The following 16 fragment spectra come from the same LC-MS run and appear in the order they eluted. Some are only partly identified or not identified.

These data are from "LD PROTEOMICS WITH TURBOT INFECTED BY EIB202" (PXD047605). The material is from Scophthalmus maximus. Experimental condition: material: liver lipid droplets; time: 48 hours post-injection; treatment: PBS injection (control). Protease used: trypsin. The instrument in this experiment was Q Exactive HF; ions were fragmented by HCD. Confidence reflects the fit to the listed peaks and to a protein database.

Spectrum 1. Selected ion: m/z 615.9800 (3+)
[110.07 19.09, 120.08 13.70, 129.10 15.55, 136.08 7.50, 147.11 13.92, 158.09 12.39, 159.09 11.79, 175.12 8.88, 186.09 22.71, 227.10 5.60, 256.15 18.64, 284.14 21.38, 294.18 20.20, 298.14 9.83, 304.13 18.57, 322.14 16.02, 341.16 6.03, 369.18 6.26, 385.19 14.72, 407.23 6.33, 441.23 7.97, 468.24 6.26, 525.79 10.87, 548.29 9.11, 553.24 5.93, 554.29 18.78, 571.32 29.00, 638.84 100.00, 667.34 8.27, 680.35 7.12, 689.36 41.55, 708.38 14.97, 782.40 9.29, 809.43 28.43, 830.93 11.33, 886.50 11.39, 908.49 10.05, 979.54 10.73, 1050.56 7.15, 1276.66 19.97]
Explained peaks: -
Top candidate: no reliable match

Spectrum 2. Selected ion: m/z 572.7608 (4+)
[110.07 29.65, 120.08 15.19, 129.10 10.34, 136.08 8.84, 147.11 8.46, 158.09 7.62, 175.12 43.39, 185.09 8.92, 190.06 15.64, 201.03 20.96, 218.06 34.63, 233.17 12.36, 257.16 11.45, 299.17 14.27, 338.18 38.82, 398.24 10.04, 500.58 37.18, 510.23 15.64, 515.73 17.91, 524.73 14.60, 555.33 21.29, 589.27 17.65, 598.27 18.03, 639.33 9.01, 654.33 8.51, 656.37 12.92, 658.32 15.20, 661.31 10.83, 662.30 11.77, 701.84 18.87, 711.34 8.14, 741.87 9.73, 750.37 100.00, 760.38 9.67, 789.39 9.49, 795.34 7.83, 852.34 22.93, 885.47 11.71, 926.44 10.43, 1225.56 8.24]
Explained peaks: 175.12 is y(1) +R; 338.18 is y(2) +Y; 510.23 is y(4) +GD; 795.34 is y(7) +DT[-18.0106]S; 852.34 is y(8) +G; 524.73 is b(9)^2; 598.27 is b(10)^2 +F; 158.09 is y(1)-17; 515.73 is b(9)-18^2; 589.27 is b(10)-18^2; 299.17 is internal IQG; 110.07 is immonium H; 120.08 is immonium F; 136.08 is immonium Y
Top candidate: ETHDVSLHEFIQGDT[-18.0106]SGDYR
Match probability: 0.15
Runners-up: ETHDVSLHEFIQGDTS[-18.0106]GDYR (0.10); ETHDVSLHEFIQGD[-18.0106]TSGDYR (0.10)

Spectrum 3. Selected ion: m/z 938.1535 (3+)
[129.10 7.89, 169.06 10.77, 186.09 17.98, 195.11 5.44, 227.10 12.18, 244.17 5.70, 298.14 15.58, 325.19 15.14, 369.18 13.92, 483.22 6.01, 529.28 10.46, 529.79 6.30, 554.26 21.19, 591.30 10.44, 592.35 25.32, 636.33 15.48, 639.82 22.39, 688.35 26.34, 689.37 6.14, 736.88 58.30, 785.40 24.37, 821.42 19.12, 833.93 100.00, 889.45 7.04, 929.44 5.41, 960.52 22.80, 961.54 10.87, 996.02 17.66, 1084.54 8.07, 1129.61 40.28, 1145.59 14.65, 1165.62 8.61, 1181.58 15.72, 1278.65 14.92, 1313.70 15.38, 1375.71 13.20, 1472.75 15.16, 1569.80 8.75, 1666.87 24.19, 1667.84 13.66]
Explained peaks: 244.17 is y(2) +PK; 1084.54 is y(13); 1181.58 is y(14) +P; 591.30 is y(14)^2; 1278.65 is y(15) +P; 639.82 is y(15)^2; 1375.71 is y(16) +P; 688.35 is y(16)^2; 1472.75 is y(17) +P; 736.88 is y(17)^2; 1569.80 is y(18) +P; 785.40 is y(18)^2; 1666.87 is y(19) +P; 833.93 is y(19)^2; 996.02 is y(22)^2 +PVQ; 1129.61 is y(25)^2 +PGL; 186.09 is b(2) +GQ; 483.22 is b(5) +PEA; 554.26 is b(6) +A; 821.42 is b(9) +PGL; 1145.59 is b(12) +PVQ; 129.10 is y(1)-18; 889.45 is y(20)-17^2; 169.06 is b(2)-17; 195.11 is internal PP; 227.10 is internal PE; 298.14 is internal PEA; 325.19 is internal PVQ; 369.18 is internal PEAA; 592.35 is internal PGLPVQ
Top candidate: GQPEAAPGLPVQPPPPPPPAGGSGGGGDKPK at M+1
Match probability: 0.90
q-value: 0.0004

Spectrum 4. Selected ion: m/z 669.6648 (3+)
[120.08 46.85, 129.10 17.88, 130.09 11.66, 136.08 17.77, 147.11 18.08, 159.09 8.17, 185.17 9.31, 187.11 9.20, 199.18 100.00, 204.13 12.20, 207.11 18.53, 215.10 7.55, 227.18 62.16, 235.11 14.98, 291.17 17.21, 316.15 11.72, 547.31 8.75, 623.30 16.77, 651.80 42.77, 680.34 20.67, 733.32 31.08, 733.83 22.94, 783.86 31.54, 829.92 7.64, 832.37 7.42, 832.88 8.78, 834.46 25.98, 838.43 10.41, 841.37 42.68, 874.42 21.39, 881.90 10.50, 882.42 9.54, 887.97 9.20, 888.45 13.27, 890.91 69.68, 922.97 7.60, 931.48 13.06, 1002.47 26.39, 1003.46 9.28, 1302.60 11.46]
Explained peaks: 147.11 is y(1) +K; 204.13 is y(2) +G; 291.17 is y(3) +S; 680.34 is y(8); 874.42 is y(9) +H[+57.0215]; 1002.47 is y(11) +GA; 623.30 is y(13)^2 +GW; 1302.60 is y(14) +G; 651.80 is y(14)^2; 783.86 is y(16)^2 +TY; 841.37 is y(17)^2 +D; 890.91 is y(18)^2 +V; 227.18 is b(2) +II; 129.10 is y(1)-18; 130.09 is y(1)-17; 187.11 is y(2)-17; 832.37 is y(17)-18^2; 881.90 is y(18)-18^2; 199.18 is a(2); 207.11 is internal FS-28; 215.10 is internal VD; 235.11 is internal FS; 120.08 is immonium F; 136.08 is immonium Y; 159.09 is immonium W; 832.88 is y(17)-18^2 isotope
Top candidate: IIVDTYGGWGAH[+57.0215]GGGAFSGK
Match probability: 0.75

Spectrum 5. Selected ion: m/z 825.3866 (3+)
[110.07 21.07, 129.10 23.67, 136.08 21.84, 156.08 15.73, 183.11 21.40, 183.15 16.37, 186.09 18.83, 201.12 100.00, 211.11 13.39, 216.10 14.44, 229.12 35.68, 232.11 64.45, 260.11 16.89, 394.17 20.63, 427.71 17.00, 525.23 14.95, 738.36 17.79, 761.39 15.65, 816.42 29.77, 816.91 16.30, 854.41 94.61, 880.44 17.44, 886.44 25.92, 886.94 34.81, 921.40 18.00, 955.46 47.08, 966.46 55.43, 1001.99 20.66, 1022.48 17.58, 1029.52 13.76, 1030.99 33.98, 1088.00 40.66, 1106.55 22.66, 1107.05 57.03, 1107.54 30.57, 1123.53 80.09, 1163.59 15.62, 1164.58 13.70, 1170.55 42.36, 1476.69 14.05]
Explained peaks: 394.17 is y(3) +SC[+57.0215]K; 854.41 is y(7); 427.71 is y(7)^2; 955.46 is y(8) +T; 1170.55 is y(10) +SQ; 966.46 is y(19)^2; 1030.99 is y(20)^2 +E; 1088.00 is y(21)^2 +N; 1123.53 is y(22)^2 +A; 229.12 is b(2) +EV; 921.40 is b(9); 129.10 is y(1)-18; 1022.48 is y(20)-17^2; 211.11 is b(2)-18; 525.23 is b(5)-18; 201.12 is a(2); 186.09 is internal AN; 216.10 is internal SQ; 136.08 is immonium Y
Top candidate: EVANEGDALVAGGVSQTPSYLSC[+57.0215]K plus a sodium ion in place of a proton (+21.982 Da), site not determined
Match probability: 0.40

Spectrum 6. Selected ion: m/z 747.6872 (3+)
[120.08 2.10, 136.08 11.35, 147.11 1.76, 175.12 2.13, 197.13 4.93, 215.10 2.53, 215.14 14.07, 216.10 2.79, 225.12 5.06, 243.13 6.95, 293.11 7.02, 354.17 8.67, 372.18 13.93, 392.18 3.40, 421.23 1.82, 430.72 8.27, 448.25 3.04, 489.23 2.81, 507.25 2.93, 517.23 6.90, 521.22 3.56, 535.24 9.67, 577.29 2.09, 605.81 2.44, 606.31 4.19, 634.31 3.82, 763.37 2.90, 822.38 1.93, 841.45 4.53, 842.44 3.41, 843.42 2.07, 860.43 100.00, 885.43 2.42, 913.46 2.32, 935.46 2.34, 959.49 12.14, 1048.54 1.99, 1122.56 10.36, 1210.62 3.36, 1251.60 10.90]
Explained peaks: 175.12 is y(1) +R; 913.46 is y(8); 1210.62 is y(11) +PTV; 605.81 is y(11)^2; 763.37 is y(14)^2 +SDL; 215.10 is b(2) +VD; 606.31 is y(11)^2 isotope
Top candidate: VDAGEWGSDLPTVESQLGSHR at M+1
Match probability: 0.60

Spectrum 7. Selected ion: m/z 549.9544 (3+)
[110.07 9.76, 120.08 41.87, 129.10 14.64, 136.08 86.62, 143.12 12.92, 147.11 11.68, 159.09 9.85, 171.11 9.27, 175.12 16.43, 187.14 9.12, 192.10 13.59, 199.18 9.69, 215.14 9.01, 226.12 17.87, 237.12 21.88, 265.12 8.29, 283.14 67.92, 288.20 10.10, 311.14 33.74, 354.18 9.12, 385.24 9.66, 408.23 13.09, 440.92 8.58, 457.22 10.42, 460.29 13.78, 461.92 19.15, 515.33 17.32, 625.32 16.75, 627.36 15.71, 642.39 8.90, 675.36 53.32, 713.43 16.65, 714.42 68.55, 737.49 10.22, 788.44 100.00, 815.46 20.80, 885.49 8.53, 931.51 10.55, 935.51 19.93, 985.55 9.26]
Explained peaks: 175.12 is y(1) +R; 288.20 is y(2) +L; 460.29 is y(4) +TA; 642.39 is y(6) +T[-18.0106]V; 713.43 is y(7) +A; 931.51 is y(9) +AM[+15.9949]; 461.92 is y(13)^3; 265.12 is b(2) +YT; 237.12 is a(2); 354.18 is internal PQQ; 385.24 is internal VTAL; 136.08 is immonium Y
Top candidate: YTPQQVAM[+15.9949]AT[-18.0106]VTALR
Match probability: 0.70

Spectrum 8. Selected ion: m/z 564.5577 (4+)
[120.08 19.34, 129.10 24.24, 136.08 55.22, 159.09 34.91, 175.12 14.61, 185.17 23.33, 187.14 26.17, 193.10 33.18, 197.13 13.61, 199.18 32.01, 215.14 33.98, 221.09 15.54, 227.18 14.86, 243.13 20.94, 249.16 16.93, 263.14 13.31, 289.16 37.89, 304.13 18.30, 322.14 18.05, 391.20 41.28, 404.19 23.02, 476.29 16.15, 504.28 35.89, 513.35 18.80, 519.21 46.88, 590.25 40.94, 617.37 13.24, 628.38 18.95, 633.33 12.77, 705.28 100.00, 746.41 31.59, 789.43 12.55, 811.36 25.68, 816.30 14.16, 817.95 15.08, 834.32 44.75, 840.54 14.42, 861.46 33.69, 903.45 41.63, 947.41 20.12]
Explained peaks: 513.35 is y(4); 628.38 is y(5) +D; 840.54 is y(7) +LV; 789.43 is y(14)^2; 817.95 is y(15)^2 +G; 861.46 is y(16)^2 +S; 221.09 is b(2) +GY; 322.14 is b(3) +T; 129.10 is y(1)-18; 304.13 is b(3)-18; 193.10 is a(2); 136.08 is immonium Y
Top candidate: GYTLVSGGTDN[+0.9840]HLVLVDLRPK
Match probability: 0.80

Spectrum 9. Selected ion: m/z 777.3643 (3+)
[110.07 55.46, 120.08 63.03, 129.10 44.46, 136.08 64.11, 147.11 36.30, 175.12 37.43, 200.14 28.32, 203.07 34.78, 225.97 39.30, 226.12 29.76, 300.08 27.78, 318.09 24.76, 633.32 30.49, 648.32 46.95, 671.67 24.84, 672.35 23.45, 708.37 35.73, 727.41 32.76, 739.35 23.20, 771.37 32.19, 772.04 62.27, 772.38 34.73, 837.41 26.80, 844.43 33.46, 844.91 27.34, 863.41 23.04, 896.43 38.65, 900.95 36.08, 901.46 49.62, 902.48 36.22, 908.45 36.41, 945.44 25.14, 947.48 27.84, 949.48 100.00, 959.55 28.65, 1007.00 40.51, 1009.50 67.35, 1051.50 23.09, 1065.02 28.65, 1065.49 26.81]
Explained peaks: 175.12 is y(1) +R; 708.37 is y(6); 837.41 is y(7) +E; 908.45 is y(8) +A; 1009.50 is y(9) +T; 844.43 is y(14)^2; 900.95 is y(15)^2 +L; 949.48 is y(16)^2 +P; 1007.00 is y(17)^2 +D; 671.67 is y(17)^3; 203.07 is b(2) +DS; 318.09 is b(3) +D; 300.08 is b(3)-18; 771.37 is parent-18^3; 110.07 is immonium H; 120.08 is immonium F; 901.46 is y(15)^2 isotope
Top candidate: DSDDPLSH[+57.0215]IHFTAEGEVTFR
Match probability: 0.35
Runners-up: DSDDPLSHIH[+57.0215]FTAEGEVTFR (0.35)

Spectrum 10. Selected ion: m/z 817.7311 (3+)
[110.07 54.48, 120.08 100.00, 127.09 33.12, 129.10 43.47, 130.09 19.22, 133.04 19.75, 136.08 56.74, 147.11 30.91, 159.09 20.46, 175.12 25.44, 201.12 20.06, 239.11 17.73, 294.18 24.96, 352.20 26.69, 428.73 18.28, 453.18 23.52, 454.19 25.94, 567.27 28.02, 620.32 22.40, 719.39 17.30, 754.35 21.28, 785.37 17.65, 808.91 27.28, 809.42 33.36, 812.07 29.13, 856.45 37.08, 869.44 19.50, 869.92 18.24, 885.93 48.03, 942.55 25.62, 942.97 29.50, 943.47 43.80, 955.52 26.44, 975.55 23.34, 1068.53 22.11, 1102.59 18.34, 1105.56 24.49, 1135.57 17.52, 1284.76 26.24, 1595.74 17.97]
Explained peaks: 147.11 is y(1) +K; 620.32 is y(6); 719.39 is y(7) +V; 856.45 is y(8) +H; 428.73 is y(8)^2; 955.52 is y(9) +V; 1102.59 is y(10) +F; 869.44 is y(16)^2; 942.97 is y(17)^2 +F; 454.19 is b(4); 567.27 is b(5) +I; 785.37 is b(7) +FA; 1595.74 is b(14); 130.09 is y(1)-17; 129.10 is a(2); 201.12 is internal VT; 110.07 is immonium H; 120.08 is immonium F; 133.04 is immonium C(cam); 943.47 is y(17)^2 isotope
Top candidate: GVC[+57.0215]HIFASFNDTFVHVTDLSGK
Match probability: 0.90
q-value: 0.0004; Specificity: one end was not made by the enzyme

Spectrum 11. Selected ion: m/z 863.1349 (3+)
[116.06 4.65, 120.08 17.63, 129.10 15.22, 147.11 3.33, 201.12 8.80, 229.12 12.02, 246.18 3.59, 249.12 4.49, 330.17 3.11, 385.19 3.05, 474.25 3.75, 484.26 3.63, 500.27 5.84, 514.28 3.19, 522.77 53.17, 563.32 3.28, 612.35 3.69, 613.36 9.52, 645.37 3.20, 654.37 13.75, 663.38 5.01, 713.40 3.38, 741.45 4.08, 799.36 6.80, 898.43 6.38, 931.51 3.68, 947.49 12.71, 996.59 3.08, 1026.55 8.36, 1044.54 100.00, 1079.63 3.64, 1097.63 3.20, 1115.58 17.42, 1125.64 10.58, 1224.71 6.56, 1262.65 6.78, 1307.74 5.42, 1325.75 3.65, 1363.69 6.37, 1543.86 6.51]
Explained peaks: -
Top candidate: no peptide assigned

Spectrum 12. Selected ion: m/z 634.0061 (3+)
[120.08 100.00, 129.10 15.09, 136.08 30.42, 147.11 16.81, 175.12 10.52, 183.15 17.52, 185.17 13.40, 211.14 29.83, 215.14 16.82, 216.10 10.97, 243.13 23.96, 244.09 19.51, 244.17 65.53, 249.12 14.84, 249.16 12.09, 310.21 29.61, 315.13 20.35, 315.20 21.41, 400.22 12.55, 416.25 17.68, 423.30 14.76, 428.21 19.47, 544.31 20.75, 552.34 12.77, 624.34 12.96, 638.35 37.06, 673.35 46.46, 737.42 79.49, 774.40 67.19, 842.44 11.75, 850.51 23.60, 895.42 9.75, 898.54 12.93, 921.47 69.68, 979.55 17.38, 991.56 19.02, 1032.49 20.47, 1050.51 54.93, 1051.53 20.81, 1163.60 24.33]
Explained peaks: 147.11 is y(1) +K; 244.17 is y(2) +P; 315.20 is y(3) +A; 416.25 is y(4) +T; 544.31 is y(5) +Q; 673.35 is y(6) +E; 774.40 is y(7) +T; 921.47 is y(8) +F; 1050.51 is y(9) +E; 1163.60 is y(10) +I; 315.13 is b(3) +AN[+0.9840]Q; 428.21 is b(4) +L; 638.35 is b(6) +PL; 737.42 is b(7) +V; 850.51 is b(8) +I; 979.55 is b(9) +E; 129.10 is y(1)-18; 1032.49 is y(9)-18; 400.22 is a(4); 183.15 is internal LP-28; 211.14 is internal LP; 215.14 is internal IE-28; 216.10 is internal N[+0.9840]Q-28; 243.13 is internal IE; 244.09 is internal N[+0.9840]Q; 249.12 is internal FT; 310.21 is internal PLV; 423.30 is internal LPLV; 552.34 is internal PLVIE; 120.08 is immonium F
Top candidate: AN[+0.9840]QLPLVIEFTEQTAPK
Match probability: 0.95
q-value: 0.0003

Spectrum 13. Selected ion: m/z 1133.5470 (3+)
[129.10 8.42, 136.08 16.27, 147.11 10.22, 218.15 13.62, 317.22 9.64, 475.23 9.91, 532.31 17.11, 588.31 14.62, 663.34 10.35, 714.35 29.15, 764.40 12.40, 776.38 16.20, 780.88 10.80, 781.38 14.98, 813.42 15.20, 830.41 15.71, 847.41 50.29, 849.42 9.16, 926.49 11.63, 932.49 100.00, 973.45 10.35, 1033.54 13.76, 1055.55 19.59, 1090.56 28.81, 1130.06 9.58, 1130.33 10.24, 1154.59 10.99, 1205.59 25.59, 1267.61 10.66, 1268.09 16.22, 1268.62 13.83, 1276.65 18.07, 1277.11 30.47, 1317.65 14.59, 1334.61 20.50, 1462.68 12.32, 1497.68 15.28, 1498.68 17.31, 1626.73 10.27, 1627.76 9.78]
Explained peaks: 147.11 is y(1) +K; 218.15 is y(2) +A; 317.22 is y(3) +V; 532.31 is y(5) +SQ; 663.34 is y(6) +M; 764.40 is y(7) +T; 932.49 is y(9) +PA; 1033.54 is y(10) +T; 1090.56 is y(11) +G; 1205.59 is y(12) +D; 1334.61 is y(13) +E; 1497.68 is y(14) +Y; 1626.73 is y(15) +E; 1462.68 is y(27)^2; 475.23 is b(5); 588.31 is b(6) +I; 776.38 is b(8) +GM; 847.41 is b(9) +A; 1154.59 is b(12) +PPI; 1317.65 is b(13) +Y; 129.10 is y(1)-18; 1267.61 is y(23)-18^2; 1268.09 is y(23)-17^2; 714.35 is internal PPIYNE; 136.08 is immonium Y; 1498.68 is y(14) isotope
Top candidate: FAGQAIGMAPPIYNEVLEYEDGTPATMSQVAK
Match probability: 0.99
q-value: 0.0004; Specificity: one end was not made by the enzyme

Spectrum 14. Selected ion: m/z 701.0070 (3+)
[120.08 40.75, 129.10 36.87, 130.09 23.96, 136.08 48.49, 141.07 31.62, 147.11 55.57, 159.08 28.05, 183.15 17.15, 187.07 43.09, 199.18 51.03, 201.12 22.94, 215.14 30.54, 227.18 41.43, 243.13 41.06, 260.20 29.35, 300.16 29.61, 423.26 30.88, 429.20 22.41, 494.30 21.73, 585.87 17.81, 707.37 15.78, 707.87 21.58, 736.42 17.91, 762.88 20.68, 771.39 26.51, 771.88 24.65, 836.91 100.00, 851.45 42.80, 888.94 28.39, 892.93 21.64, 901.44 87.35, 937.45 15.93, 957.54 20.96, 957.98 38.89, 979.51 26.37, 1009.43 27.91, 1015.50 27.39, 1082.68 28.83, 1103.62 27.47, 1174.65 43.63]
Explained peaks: 147.11 is y(1) +K; 260.20 is y(2) +L; 423.26 is y(3) +Y; 494.30 is y(4) +A; 736.42 is y(6) +EL; 851.45 is y(7) +D; 979.51 is y(8) +Q; 707.37 is y(12)^2; 771.39 is y(13)^2 +Q; 836.91 is y(14)^2 +M; 901.44 is y(15)^2 +E; 957.98 is y(16)^2 +L; 1015.50 is y(17)^2 +D; 187.07 is b(2) +AD; 300.16 is b(3) +L; 429.20 is b(4) +E; 1009.43 is b(9); 129.10 is y(1)-18; 130.09 is y(1)-17; 762.88 is y(13)-17^2; 892.93 is y(15)-17^2; 159.08 is a(2); 215.14 is internal LE-28; 243.13 is internal LE; 136.08 is immonium Y; 707.87 is y(12)^2 isotope
Top candidate: ADLEMQIEGLQDELAYLK and a sodium ion in place of a proton (+21.982 Da), position not fixed by the fragments
Match probability: 0.90

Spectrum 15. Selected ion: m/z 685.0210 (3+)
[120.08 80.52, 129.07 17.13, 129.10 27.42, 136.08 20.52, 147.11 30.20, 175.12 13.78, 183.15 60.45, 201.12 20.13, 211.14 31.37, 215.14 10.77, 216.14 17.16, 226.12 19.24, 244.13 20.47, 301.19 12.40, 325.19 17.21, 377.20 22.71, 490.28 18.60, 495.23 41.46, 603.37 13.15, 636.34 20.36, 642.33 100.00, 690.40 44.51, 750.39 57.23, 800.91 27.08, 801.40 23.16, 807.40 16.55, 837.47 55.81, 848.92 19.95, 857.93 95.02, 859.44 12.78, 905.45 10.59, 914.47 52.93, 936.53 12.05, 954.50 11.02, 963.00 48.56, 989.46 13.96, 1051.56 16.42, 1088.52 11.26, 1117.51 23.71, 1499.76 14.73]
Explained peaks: 147.11 is y(1) +K; 377.20 is y(3) +TE; 490.28 is y(4) +L; 603.37 is y(5) +I; 690.40 is y(6) +S; 837.47 is y(7) +F; 936.53 is y(8) +V; 1051.56 is y(9) +D; 1499.76 is y(13); 750.39 is y(13)^2; 800.91 is y(14)^2 +T; 857.93 is y(15)^2 +N; 914.47 is y(16)^2 +L; 963.00 is y(17)^2 +P; 642.33 is y(17)^3; 129.07 is b(2) +GA; 226.12 is b(3) +P; 1117.51 is b(11); 129.10 is y(1)-18; 848.92 is y(15)-18^2; 954.50 is y(17)-17^2; 183.15 is internal PL-28; 201.12 is internal VT; 211.14 is internal PL; 215.14 is internal LT; 325.19 is internal PLN; 120.08 is immonium F
Top candidate: GAPLNTPVTEDVFSILTEK + a sodium ion in place of a proton (+21.982 Da) (site open)
Match probability: 0.90

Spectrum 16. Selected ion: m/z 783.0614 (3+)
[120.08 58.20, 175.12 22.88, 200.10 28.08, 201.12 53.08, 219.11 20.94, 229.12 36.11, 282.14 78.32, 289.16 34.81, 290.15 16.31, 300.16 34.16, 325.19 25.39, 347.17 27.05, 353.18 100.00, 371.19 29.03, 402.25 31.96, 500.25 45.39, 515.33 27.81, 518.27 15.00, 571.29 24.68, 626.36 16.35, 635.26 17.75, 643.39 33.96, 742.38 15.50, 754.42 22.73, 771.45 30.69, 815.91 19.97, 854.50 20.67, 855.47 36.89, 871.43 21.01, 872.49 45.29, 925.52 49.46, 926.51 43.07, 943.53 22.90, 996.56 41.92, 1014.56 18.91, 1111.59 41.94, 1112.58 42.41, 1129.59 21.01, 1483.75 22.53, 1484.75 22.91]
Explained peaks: -
Top candidate: unassigned